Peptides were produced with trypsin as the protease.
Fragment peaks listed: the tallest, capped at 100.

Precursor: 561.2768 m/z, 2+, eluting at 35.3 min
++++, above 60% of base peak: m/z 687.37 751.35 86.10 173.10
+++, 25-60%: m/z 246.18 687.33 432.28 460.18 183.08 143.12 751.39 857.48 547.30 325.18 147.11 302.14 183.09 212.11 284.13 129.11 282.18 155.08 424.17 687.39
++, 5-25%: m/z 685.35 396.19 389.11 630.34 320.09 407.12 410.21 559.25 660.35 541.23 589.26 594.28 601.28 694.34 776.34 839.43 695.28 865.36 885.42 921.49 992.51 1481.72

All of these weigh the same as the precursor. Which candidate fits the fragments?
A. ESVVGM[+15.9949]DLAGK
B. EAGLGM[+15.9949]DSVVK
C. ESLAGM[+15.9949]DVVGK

B, which is EAGLGM[+15.9949]DSVVK. For the b and y ions, the match counts are 2 for A, 8 for B and 2 for C.

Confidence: 99%
What each peak is:
147.11	y1
183.08	b2-H2O
246.18	y2
320.09	int(GM[+15.9949]D)
432.28	y4
547.30	y5
694.34	y6
751.35	y7
921.49	y9
992.51	y10